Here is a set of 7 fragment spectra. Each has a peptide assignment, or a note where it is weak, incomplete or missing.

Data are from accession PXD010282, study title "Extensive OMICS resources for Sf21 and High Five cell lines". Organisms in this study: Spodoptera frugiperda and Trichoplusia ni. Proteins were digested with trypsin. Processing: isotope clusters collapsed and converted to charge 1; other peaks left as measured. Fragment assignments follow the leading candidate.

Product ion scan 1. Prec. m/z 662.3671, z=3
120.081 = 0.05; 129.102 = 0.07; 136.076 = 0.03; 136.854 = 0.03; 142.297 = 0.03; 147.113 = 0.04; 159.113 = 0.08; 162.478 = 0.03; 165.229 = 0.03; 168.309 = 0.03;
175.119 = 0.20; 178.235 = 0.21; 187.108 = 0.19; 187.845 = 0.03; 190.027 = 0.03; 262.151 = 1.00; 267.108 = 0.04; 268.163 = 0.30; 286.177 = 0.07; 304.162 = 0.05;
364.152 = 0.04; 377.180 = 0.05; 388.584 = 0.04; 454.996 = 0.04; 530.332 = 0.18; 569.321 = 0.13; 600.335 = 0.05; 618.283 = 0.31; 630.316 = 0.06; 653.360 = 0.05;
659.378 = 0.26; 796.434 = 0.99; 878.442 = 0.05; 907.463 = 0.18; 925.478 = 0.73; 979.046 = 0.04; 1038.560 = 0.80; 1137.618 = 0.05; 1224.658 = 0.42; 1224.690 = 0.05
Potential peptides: not identified

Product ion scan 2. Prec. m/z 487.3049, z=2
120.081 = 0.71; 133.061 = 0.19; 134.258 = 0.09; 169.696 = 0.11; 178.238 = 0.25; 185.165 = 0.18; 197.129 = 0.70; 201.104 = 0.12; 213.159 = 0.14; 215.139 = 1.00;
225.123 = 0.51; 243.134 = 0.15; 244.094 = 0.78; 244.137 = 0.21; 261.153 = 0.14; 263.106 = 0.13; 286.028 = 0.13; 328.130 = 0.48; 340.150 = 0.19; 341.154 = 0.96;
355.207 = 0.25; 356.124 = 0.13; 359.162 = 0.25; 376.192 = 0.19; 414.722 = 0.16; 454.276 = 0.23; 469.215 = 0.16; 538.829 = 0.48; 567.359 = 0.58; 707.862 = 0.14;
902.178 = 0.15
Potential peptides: no peptide assigned

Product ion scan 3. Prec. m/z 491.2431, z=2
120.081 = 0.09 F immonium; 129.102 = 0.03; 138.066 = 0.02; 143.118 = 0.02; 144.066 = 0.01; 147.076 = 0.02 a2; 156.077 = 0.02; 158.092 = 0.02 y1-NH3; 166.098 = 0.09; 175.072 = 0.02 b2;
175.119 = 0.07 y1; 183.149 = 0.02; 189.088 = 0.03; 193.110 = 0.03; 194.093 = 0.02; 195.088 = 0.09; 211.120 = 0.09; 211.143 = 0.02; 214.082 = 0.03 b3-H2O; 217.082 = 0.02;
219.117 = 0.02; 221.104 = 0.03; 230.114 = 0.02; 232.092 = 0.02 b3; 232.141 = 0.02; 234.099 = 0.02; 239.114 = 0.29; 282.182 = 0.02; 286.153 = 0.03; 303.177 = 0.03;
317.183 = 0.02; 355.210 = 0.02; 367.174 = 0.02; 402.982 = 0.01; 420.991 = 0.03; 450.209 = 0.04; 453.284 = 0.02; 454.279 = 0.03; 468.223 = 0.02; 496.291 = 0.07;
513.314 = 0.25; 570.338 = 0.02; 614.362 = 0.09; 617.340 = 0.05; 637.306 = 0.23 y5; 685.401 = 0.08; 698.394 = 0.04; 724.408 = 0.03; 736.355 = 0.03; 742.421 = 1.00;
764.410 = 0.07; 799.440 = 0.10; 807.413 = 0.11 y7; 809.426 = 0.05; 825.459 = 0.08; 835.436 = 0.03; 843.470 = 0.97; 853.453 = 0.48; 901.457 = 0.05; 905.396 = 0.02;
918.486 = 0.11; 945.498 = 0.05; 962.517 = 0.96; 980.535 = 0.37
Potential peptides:
1. SSGIFNNSR [outside chance]

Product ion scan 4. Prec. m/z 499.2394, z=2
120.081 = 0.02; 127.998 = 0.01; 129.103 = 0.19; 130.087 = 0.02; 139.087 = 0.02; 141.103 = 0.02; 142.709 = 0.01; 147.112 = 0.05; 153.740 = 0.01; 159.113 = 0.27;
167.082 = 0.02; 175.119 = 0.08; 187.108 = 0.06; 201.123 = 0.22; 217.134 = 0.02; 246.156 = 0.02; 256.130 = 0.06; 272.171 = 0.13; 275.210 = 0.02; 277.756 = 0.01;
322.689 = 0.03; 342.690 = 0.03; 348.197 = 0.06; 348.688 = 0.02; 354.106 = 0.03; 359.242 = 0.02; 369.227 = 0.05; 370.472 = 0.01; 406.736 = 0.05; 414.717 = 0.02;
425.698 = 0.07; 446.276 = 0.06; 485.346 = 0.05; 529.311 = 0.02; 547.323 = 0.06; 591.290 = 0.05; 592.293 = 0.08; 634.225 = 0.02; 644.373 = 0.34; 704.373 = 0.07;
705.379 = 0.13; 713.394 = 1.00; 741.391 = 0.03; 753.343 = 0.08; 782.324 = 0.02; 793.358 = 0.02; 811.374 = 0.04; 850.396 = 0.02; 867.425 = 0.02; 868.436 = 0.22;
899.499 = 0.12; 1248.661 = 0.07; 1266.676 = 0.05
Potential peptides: unassigned

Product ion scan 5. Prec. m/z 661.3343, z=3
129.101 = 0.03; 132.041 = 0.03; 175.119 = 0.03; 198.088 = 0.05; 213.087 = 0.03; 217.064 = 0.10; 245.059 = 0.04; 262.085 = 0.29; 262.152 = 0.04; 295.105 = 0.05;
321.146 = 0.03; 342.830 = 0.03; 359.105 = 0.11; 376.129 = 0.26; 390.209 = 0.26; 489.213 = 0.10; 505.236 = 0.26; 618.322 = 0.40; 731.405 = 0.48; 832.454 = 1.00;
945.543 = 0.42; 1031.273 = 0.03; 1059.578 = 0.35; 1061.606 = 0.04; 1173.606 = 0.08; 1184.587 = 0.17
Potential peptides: none found

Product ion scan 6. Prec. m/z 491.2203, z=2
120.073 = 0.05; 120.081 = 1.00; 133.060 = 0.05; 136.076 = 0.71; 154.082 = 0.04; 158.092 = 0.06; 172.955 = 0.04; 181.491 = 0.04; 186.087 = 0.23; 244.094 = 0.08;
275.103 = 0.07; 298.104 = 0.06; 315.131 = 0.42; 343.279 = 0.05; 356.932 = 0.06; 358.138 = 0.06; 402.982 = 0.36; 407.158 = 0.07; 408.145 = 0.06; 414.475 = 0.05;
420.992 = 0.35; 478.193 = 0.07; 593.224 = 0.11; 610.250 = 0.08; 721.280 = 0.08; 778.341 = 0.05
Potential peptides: no confident match

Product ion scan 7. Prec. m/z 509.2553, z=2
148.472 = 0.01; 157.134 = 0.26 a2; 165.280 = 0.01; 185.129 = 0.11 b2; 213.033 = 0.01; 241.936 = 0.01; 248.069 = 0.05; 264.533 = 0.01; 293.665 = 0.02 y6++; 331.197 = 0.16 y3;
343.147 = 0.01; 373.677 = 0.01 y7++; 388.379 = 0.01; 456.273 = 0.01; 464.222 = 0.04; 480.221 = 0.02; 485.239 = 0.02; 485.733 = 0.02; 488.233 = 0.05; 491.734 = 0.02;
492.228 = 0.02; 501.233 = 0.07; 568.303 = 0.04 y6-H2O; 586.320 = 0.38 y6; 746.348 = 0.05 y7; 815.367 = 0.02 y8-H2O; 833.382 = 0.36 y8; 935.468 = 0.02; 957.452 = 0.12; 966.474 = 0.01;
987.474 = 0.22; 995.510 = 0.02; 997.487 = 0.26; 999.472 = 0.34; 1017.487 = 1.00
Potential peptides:
1. ALSC(cam)PGTPSK [probable]